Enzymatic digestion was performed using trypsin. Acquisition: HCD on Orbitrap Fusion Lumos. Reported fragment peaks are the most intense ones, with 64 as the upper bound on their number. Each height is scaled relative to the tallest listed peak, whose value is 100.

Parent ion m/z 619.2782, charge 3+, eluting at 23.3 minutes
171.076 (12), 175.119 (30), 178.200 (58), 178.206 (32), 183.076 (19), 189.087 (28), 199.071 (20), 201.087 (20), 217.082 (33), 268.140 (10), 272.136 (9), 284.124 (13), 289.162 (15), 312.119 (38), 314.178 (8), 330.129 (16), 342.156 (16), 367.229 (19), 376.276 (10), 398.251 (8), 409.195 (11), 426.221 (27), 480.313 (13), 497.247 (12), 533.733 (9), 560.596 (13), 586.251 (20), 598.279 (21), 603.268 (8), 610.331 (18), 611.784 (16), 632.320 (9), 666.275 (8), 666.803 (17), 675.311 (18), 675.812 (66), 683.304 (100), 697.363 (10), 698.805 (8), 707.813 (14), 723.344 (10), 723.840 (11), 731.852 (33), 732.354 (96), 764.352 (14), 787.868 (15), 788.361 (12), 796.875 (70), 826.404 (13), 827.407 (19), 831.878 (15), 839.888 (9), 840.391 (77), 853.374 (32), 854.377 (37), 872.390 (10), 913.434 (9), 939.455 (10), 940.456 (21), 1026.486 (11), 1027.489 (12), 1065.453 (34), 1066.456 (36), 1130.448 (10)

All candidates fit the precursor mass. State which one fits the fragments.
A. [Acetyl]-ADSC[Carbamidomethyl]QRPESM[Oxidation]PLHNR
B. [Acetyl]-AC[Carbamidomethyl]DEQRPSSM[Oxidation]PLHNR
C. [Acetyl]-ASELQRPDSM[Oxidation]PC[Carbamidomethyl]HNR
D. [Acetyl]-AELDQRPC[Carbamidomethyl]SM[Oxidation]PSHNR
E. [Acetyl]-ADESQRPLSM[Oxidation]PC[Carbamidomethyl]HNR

Choice C, [Acetyl]-ASELQRPDSM[Oxidation]PC[Carbamidomethyl]HNR. Looking at matched b and y ions, we get 3 for A, 3 for B, 10 for C, 3 for D and 8 for E.

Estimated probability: 0.99
Fragment assignments:
* 683.304 = y5
* 312.119 = b3-H2O
* 1066.456 = y9-CH4SO isotope
* 1065.453 = y9-CH4SO
* 853.374 = y7-CH4SO
* 175.119 = y1
* 426.221 = y3
* 201.087 = b2
* 586.251 = y4
* 183.076 = b2-H2O
* 330.129 = b3
* 342.156 = y5 2+
* 289.162 = y2
* 497.247 = QRPD internal
* 1027.489 = b9 isotope
* 409.195 = y3-NH3
* 1026.486 = b9
* 939.455 = b8
* 272.136 = y2-NH3
* 666.275 = y5-NH3
* 398.251 = LQR internal